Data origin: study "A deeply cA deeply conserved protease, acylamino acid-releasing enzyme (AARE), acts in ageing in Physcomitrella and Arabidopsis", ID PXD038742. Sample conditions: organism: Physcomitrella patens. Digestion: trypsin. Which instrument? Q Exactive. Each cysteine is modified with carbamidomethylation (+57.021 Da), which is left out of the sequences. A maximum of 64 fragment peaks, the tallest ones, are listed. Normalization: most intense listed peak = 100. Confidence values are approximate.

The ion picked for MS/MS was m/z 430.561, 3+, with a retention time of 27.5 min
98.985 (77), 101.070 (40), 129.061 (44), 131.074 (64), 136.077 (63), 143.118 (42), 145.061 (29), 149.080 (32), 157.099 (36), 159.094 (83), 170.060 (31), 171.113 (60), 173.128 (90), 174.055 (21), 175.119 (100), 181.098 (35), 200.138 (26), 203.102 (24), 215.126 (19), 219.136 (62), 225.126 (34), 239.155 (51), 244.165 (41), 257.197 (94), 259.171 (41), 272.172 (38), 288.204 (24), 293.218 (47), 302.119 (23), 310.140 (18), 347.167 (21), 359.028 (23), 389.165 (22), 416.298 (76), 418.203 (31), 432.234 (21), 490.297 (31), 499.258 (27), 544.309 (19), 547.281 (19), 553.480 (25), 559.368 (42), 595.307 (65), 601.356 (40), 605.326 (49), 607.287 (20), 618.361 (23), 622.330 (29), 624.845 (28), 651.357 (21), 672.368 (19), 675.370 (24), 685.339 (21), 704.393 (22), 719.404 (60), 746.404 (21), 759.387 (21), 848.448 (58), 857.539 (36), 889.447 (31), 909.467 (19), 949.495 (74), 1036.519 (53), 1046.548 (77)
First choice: SGVPTETSDLRK 99%
Mods: none | Formula: C53H92N16O21 | Theoretical neutral mass: 1288.6623 Da | Matched intensity: 17% | Bonds covered: 7 of 11 | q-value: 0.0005
Ions assigned: [(1046.548, "y(9)"), (416.298, "y(3)"), (949.495, "y(8)"), (719.404, "y(6)"), (848.448, "y(7)"), (145.061, "b(2)"), (200.138, "y(3)-NH3++"), (618.361, "y(5)")]